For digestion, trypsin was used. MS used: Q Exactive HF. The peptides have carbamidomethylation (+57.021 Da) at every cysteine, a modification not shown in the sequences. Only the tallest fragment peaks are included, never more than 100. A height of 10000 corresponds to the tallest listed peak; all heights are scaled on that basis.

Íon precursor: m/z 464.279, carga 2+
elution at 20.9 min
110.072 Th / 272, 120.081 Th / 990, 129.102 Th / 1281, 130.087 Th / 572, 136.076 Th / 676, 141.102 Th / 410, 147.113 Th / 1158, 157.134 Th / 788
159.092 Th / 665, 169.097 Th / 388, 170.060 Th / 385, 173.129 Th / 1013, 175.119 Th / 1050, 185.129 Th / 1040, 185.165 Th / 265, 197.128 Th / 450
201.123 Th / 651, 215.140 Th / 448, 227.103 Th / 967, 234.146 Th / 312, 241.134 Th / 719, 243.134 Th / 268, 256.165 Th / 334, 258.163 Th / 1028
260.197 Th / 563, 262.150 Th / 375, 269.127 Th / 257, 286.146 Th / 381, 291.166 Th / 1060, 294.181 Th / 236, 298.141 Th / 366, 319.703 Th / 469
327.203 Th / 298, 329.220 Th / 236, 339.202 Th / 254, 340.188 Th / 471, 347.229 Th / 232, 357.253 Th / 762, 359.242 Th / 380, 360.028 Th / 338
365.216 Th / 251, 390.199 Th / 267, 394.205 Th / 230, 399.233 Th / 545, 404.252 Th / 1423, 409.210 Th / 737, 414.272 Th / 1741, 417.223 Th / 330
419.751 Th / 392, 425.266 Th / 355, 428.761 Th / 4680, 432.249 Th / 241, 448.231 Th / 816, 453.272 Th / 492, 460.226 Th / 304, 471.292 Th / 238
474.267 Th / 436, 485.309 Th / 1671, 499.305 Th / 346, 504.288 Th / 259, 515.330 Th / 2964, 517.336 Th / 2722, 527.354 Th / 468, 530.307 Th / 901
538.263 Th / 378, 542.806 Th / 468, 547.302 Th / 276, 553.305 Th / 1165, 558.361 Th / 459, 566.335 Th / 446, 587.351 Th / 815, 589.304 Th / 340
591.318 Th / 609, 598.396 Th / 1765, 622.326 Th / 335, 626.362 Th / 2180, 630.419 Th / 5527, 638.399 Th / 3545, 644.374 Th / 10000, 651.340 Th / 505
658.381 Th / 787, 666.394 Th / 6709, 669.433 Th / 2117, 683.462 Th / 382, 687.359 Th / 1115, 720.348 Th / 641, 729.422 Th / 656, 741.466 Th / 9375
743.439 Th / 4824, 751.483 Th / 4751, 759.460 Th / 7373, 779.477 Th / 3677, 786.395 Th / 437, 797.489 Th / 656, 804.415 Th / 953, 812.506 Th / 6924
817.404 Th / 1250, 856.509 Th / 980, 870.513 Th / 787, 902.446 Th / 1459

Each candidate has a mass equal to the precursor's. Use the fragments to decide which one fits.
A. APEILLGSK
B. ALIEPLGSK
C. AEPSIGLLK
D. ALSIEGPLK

Option A. Matches among the b and y ions: 11 for A, 8 for B, 6 for C and 8 for D.

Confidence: 0.99
Assignments:
129.102  y1-18
130.087  y1-17
141.102  a2
147.113  y1
169.097  b2
234.146  y2
291.166  y3
298.141  b3
340.188  int(PEI)
404.252  y4
419.751  y8-18^2
428.761  y8^2
453.272  int(PEIL)
517.336  y5
630.419  y6
759.460  y7
856.509  y8